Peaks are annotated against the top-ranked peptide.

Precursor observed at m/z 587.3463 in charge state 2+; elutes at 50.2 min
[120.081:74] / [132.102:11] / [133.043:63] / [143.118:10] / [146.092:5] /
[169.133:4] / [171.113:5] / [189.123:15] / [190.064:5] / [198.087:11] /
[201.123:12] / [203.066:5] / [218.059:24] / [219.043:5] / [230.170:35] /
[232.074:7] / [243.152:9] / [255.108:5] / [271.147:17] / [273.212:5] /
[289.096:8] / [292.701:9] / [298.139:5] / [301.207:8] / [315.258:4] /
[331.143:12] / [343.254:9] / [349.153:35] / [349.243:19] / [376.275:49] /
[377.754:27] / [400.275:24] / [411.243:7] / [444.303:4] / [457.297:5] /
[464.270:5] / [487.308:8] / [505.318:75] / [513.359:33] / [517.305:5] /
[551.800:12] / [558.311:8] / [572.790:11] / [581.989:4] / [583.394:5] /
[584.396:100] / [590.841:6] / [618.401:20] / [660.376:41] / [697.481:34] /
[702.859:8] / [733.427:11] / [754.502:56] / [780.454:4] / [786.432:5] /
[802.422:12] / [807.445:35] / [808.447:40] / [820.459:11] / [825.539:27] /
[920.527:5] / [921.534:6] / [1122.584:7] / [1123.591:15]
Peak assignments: 132.102 = y1, 133.043 = immonium C(cam), 171.113 = y2-H2O, 189.123 = y2, 230.170 = intact tag, 273.212 = a1, 289.096 = internal GAC(cam), 301.207 = b1, 331.143 = y3-H2O, 349.153 = y3, 400.275 = b2, 513.359 = b3, 584.396 = b4, 697.481 = b5, 754.502 = b6, 825.539 = b7
Peptide matches: {"(tmt)-AVIAIGAC(cam)GL": "99%"}
Modified residues: a TMT 6/10/11-plex tag on the N-terminus and carbamidomethylation on C8; Molecular formula: C49[13C]4H93N12[15N]O14S; Monoisotopic mass: 1172.6790 Da; Mass error: -0.8 ppm; Intensity explained: 41%; Backbone bonds with an ion: 9 of 9; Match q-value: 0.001; Taxon: Oceanidesulfovibrio marinus; Precursor neutral mass: 1172.678 Da; Residues the ladder does not order: none

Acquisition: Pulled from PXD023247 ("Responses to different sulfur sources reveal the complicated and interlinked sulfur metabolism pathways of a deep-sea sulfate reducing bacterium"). Source species: Oceanidesulfovibrio marinus. Sample conditions: run type: fraction series; strain: CS1; material: cells. Peptides were generated by digestion with trypsin. MS2 spectra: HCD, acquired on Q Exactive Plus.